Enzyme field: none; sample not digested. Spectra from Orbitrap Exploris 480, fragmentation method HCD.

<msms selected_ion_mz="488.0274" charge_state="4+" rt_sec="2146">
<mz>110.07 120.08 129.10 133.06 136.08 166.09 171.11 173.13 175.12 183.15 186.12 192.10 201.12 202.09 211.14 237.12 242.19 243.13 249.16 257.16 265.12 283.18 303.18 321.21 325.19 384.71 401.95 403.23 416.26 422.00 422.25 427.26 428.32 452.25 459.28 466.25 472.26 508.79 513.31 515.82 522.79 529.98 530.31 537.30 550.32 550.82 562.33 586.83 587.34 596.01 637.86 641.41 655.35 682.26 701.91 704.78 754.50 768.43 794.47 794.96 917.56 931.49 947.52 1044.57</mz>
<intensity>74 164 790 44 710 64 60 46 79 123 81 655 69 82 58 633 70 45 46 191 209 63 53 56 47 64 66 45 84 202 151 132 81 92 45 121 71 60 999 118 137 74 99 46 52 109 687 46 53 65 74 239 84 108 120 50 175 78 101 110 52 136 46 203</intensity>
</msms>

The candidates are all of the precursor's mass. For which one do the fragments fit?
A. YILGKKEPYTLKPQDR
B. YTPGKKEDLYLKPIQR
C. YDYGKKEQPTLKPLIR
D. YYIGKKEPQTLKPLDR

Option B. The matched b and y ions number 2 for A, 18 for B, 2 for C and 3 for D.

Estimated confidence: firm
Fragment assignments: 175.12 is y1 +R, 303.18 is y2 +Q, 416.26 is y3 +I, 513.31 is y4 +P, 257.16 is y4 2+, 641.41 is y5 +K, 321.21 is y5 2+, 754.50 is y6 +L, 917.56 is y7 +Y, 459.28 is y7 2+, 515.82 is y8 2+ +L, 637.86 is y10 2+ +ED, 701.91 is y11 2+ +K, 794.47 is y13 2+ +GK, 529.98 is y13 3+, 562.33 is y14 3+ +P, 422.00 is y14 4+, 596.01 is y15 3+ +T, 265.12 is b2 +YT, 237.12 is a2, 183.15 is int(PI-CO), 186.12 is int(GK), 211.14 is int(PI), 242.19 is int(LK), 283.18 is int(PGK), 655.35 is int(PGKKED), 136.08 is Imm-Y, 422.25 is y14 4+ M+1, 530.31 is y13 3+ M+1, 794.96 is y13 2+ M+1